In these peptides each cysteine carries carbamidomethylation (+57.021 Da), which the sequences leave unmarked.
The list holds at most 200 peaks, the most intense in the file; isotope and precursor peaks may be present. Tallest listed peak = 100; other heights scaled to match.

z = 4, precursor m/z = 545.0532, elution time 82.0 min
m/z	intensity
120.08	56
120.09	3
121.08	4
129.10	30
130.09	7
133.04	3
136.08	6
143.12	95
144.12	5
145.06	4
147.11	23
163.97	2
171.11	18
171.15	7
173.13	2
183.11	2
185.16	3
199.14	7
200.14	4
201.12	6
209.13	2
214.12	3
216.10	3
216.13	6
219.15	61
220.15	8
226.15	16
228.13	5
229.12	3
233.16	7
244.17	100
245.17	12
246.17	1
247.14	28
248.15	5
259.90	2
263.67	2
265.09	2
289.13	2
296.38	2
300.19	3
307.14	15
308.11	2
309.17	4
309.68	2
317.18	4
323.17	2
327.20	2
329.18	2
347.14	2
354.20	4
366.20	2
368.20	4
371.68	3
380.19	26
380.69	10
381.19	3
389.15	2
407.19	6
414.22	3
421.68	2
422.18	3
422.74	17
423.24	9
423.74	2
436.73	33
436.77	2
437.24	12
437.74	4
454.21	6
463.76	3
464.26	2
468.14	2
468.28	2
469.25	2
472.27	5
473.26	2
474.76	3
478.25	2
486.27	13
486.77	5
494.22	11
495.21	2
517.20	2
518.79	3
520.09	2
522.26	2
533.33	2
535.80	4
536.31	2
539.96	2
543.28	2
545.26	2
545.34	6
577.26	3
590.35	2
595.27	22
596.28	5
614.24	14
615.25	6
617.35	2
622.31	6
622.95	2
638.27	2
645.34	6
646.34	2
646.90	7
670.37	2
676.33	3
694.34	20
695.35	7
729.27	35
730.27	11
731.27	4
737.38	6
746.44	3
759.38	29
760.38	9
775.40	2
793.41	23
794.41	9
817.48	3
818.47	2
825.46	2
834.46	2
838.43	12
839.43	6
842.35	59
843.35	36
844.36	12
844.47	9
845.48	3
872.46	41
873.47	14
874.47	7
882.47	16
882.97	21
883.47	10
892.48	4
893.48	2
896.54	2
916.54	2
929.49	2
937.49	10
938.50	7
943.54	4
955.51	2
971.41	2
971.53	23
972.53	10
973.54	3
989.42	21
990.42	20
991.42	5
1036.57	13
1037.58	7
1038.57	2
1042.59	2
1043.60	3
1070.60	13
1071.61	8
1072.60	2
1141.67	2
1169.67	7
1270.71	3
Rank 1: GIPERYVNLVVVTSKYDPK, probability 0.90
Modified residues: none
Formula: C100H161N25O29
Calculated mass: 2176.1892 Da
Share of listed intensity explained: 30%
Organism: Trichoplusia ni
Peaks accounted for:
  129.10 y1-18
  130.09 y1-17
  136.08 Y immonium
  143.12 a2
  144.12 a2 M+1
  147.11 y1
  171.11 b2
  226.15 y2-18
  244.17 y2
  245.17 y2 M+1
  246.17 y2 M+2
  300.19 int VVT
  317.18 int TSK
  327.20 int VNL
  407.19 int KYD
  469.25 y8(2+)
  494.22 int SKYD
  518.79 y9(2+)
  522.26 y4
  645.34 int PERYV
  646.34 int PERYV M+1
  737.38 y6
  759.38 int PERYVN
  760.38 int PERYVN M+1
  838.43 y7
  839.43 y7 M+1
  929.49 b8
  937.49 y8
  938.50 y8 M+1
  955.51 y16(2+)
  1036.57 y9
  1037.58 y9 M+1
  1038.57 y9 M+2

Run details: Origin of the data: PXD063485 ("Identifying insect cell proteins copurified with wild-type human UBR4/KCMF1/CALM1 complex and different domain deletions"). The sample under study is from Trichoplusia ni. Sample conditions: strain: High Five cells; material: purified recombinant human UBR4/KCMF1/CALM1 complex with copurified insect proteins; extract: HisTrap affinity and size-exclusion purification. Enzymatic digestion was performed using trypsin. Peptides were fragmented with HCD and the spectra were recorded on Orbitrap Exploris 480.